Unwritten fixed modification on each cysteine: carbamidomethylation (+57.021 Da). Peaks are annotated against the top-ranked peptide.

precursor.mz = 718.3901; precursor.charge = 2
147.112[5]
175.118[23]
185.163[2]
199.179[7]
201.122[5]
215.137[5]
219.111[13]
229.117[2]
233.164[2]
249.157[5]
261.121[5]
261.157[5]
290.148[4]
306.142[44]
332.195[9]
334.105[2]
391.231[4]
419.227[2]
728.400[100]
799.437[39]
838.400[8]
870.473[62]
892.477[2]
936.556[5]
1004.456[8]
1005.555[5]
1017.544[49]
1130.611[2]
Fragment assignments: 175.118 -> y1, 728.400 -> y7, 799.437 -> y8, 870.473 -> y9, 1017.544 -> y10, 306.142 -> b3, 419.227 -> b4, 391.231 -> a4, 219.111 -> int. FA, 233.164 -> int. LF-CO, 261.157 -> int. LF, 290.148 -> int. FAA, 332.195 -> int. LFA
Peptide matches:
1. AAYLFAAPASQAVR 90%
Mods: none
Molecular formula: C66H102N18O18
Calculated monoisotopic mass: 1434.7619 Da
Error: +2.6 ppm
Bonds covered: 6 of 13

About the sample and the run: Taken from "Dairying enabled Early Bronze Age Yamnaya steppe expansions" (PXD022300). Conditions of this sample: organism: Homo sapiens; material: dental calculus (ancient). Protease used: trypsin. Instrument | Q Exactive HF.